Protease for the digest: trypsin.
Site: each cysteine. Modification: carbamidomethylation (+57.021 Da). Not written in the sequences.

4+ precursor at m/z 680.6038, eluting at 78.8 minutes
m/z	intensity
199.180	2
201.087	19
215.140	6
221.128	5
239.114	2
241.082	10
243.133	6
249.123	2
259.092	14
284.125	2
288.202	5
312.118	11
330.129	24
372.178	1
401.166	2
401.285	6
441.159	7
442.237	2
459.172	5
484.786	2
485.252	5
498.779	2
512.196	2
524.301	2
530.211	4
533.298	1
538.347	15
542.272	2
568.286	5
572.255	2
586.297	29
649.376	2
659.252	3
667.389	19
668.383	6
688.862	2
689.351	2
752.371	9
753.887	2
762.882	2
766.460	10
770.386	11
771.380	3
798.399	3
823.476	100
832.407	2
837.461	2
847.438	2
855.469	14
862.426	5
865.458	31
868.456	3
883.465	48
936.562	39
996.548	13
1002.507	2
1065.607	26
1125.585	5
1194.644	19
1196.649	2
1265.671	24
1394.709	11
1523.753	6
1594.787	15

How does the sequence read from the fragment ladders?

The precursor is at m/z 680.6038, its charge is 4+, and its neutral mass is 2718.386 Da.

The y series is read from the C-terminus and starts from water plus a proton (19.018):
y2 288.202: +269.184 = a gap consistent with L/I + R
y3 401.285: +113.083 = L/I
y4 538.347: +137.062 = H
y5 667.389: +129.042 = E
y6 766.460: +99.071 = V
y7 823.476: +57.016 = G
y8 936.562: +113.086 = L/I
y9 1065.607: +129.045 = E
y10 1194.644: +129.037 = E
y11 1265.671: +71.027 = A
y12 1394.709: +129.038 = E
y13 1523.753: +129.044 = E
y14 1594.787: +71.034 = A
Interval from the last y ion to the full peptide (MH+): 1124.61 = a gap of unknown composition

b series, N-terminal residue first, counted from a proton (1.007):
b2 249.123: +248.116 = a gap consistent with F + T
b4 485.252: +236.129 = a gap consistent with H + V
b5 586.297: +101.045 = T
b7 770.386: +184.089 = a gap consistent with P + S
b8 883.465: +113.079 = L/I
b9 996.548: +113.083 = L/I
b10 1125.585: +129.037 = E

These singly charged ions give only part of the sequence: [248.116][236.129]T[184.089]LLEAEEAEELGVEHL[269.184]. L is written for L/I.

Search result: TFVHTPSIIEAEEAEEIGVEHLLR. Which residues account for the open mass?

248.116 = TF (calculated 248.116)
236.129 = VH (calculated 236.127)
184.089 = PS (calculated 184.085)
269.184 = LR (calculated 269.185)
The peptide's calculated mass is 2718.386 Da.

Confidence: 99%
Labelled peaks: 288.202 y2 | 401.285 y3 | 538.347 y4 | 667.389 y5 | 766.460 y6 | 823.476 y7 | 936.562 y8 | 1065.607 y9 | 533.298 y9++ | 1194.644 y10 | 1265.671 y11 | 1394.709 y12 | 1523.753 y13 | 1594.787 y14 | 862.426 y15++ | 249.123 b2 | 485.252 b4 | 243.133 b4++ | 586.297 b5 | 770.386 b7 | 883.465 b8 | 442.237 b8++ | 996.548 b9 | 498.779 b9++ | 1125.585 b10 | 1196.649 b11 | 649.376 y5-H2O | 524.301 y9-H2O++ | 688.862 y12-H2O++ | 689.351 y12-NH3++ | 753.887 y13-NH3++ | 568.286 b5-H2O | 752.371 b7-H2O | 865.458 b8-H2O | 221.128 a2 | 855.469 a8 | 201.087 internal-EA | 239.114 internal-HT | 241.082 internal-EE-H2O | 259.092 internal-EE | 312.118 internal-EAE-H2O | 330.129 internal-EAE | 372.178 internal-EEI | 401.166 internal-AEEA | 459.172 internal-EAEE